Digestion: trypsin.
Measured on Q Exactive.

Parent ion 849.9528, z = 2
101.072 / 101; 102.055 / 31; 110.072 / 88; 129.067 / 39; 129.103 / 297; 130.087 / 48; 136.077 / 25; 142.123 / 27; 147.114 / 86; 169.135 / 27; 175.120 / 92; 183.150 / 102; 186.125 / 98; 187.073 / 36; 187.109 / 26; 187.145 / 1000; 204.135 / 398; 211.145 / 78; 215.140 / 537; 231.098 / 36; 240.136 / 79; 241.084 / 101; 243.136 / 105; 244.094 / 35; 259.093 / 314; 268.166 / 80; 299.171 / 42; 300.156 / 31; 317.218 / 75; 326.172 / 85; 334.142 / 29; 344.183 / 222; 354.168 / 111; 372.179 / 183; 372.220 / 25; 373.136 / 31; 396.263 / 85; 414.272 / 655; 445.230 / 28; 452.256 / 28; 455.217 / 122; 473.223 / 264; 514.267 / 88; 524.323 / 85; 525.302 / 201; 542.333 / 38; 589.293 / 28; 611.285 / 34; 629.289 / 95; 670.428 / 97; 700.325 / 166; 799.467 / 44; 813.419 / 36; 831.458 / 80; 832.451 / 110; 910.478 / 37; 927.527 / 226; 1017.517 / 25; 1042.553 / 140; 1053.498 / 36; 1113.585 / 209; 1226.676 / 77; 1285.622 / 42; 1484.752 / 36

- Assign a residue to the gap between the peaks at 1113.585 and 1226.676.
  gap=113.091; residue=leucine or isoleucine (L/I); residue mass=113.084

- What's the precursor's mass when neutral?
  The calculation (m/z − 1.00728) × 2 returns 1697.891 Da.

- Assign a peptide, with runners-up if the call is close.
  TIEELADGAEKQPIGK
Confidence: very strong, 99%

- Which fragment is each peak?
  a2 187.145
y4 414.272
b2 215.140
y2 204.135
int EE 259.093
y1-H2O 129.103
b4 473.223
y9 927.527
b3 344.183
y11 1113.585
y5-NH3 525.302
int IEE 372.179
y10 1042.553
b4-H2O 455.217
int IEE-H2O 354.168
int IE 243.136
int PI-CO 183.150
int EE-H2O 241.084
Imm-Q 101.072
y2-H2O 186.125
y6 670.428
y1 147.114
y4-H2O 396.263
b3-H2O 326.172
int PIG 268.166
int PI 211.145
y12 1226.676
y3 317.218
y1-NH3 130.087
y7 799.467
b12 1285.622
int GA 129.067
y5 542.333
int AD 187.073
int EE-CO 231.098
y14 1484.752
int ADG 244.094
int LAD 300.156
int DGAE 373.136
Imm-E 102.055
a4 445.230
y2-NH3 187.109